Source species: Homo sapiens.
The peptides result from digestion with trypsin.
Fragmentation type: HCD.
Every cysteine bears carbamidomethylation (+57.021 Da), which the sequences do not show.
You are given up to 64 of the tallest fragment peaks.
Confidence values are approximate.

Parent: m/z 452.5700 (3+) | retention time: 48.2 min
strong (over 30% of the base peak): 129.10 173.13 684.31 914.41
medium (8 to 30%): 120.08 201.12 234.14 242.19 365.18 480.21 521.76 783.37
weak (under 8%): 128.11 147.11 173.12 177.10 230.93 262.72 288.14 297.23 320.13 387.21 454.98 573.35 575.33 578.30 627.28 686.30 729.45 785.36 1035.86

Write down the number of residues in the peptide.
12 residues in total.

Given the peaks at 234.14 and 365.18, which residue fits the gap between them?
The residue mass of methionine (M) is 131.04, which matches the gap of 131.04.

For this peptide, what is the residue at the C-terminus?
Lysine (K).

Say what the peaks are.
173.13 is a2, 129.10 is y1-H2O, 914.41 is y8, 684.31 is y6, 480.21 is y4, 521.76 is y9++, 120.08 is immonium F, 365.18 is y3, 783.37 is y7, 234.14 is y2, 242.19 is internal IK, 201.12 is b2, 578.30 is y10++, 573.35 is b5, 147.11 is y1, 288.14 is internal MVG, 627.28 is y5, 320.13 is internal GFD

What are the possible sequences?
  SIIKMVGFDMSK	90%

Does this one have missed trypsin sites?
1 found, after K4.